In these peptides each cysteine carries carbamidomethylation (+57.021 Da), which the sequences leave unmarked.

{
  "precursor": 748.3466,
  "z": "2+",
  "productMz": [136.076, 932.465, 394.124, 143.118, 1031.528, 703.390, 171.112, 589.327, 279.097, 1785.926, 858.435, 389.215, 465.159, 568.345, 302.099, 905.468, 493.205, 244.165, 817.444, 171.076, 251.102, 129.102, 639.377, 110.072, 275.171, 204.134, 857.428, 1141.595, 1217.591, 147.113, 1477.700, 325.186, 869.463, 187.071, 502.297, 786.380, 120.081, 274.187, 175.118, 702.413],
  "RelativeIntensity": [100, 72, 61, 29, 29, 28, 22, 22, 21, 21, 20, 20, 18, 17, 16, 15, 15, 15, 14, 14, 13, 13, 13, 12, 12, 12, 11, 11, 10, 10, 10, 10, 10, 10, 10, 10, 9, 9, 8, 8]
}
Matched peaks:
147.11: y(1) +K
204.13: y(2) +G
275.17: y(3) +A
389.22: y(4) +N
502.30: y(5) +L
589.33: y(6) +S
702.41: y(7) +L
817.44: y(8) +D
932.47: y(9) +D
1031.53: y(10) +V
1217.59: y(12) +DA
279.10: b(2) +YD
394.12: b(3) +D
465.16: b(4) +A
129.10: y(1)-H2O
251.10: a(2)
143.12: int(AV-CO)
171.11: int(AV)
187.07: int(DA)
302.10: int(DDA)
136.08: Imm-Y
Best candidate: YDDAVDDLSLNAGK
Confidence in the match: firm
Other candidates: none in contention
Molecular formula: C63H98N16O26
Precursor mass error: -3.5 ppm
From protein: hexokinase (hk1, Q7ZUM3)
Location: 725-738
Species: Danio rerio
Precursor neutral mass: 1494.679 Da

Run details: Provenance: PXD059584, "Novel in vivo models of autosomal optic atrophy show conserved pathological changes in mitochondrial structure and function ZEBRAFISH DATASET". Organism of origin: Danio rerio. Experimental condition: material: larval heads. The sample was digested using trypsin. Which instrument? Q Exactive. Note that fragments of known charge are reported as if singly charged.